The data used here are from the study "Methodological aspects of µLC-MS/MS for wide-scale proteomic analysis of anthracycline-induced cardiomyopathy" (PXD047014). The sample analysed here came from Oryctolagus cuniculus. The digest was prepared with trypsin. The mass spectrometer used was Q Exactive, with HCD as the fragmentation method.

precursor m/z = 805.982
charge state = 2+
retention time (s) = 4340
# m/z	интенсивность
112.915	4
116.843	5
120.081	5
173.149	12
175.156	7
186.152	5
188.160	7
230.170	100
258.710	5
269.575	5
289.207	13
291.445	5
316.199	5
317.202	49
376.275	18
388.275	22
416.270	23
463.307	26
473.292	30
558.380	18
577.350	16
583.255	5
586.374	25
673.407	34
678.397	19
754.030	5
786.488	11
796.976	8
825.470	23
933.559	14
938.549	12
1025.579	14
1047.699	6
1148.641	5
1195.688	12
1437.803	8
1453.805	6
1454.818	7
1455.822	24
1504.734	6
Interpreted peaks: 376.275 y1, 463.307 y2, 577.350 y3, 678.397 y4, 825.470 y5, 938.549 y6, 1025.579 y7, 1195.688 y9, 317.202 b1, 416.270 b2, 473.292 b3, 586.374 b4, 673.407 b5, 786.488 b6, 933.559 b7, 1148.641 b9, 289.207 a1, 388.275 a2, 558.380 a4, 796.976 prec-H2O++, 120.081 F immonium, 230.170 cleaved tag
Shortlist:
1. [TMT6plex]-SVGLSIFTNSK[TMT6plex]: 99%
Modifications: a TMT 6/10/11-plex tag on the N-terminus and a TMT 6/10/11-plex tag on K11
Calculated monoisotopic mass: 1609.9445 Da
Matched intensity: 79%
Cleavages seen: 10 of 10
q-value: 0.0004
Observed mass: 1609.949 Da